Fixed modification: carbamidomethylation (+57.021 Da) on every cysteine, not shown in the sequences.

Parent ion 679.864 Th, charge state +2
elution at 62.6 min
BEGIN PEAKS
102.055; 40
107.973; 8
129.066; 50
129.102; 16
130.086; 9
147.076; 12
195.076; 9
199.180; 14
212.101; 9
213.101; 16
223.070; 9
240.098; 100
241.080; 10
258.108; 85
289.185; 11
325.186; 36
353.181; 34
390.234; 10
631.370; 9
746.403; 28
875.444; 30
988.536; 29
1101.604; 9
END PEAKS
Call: EQILEDAGLTAAK (firm)
Molecular formula: C58H99N15O22; Matched intensity: 81%; Backbone bonds with an ion: 7 of 12; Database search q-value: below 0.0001; Order taken from the database: E1-Q2, A7-L9, A11-K13
Fragment matches:
m/z 102.06: a1
m/z 129.07: AG internal
m/z 129.10: y1-18
m/z 130.09: y1-17
m/z 240.10: b2-18
m/z 241.08: b2-17
m/z 258.11: b2
m/z 289.19: y3
m/z 353.18: b3-18
m/z 390.23: y4
m/z 631.37: y7
m/z 746.40: y8
m/z 875.44: y9
m/z 988.54: y10
m/z 1101.60: y11

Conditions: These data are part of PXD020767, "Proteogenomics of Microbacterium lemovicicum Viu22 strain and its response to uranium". This sample is of Microbacterium sp. LEw-1055 origin. Protein cleavage by trypsin. These spectra were measured on Q Exactive HF.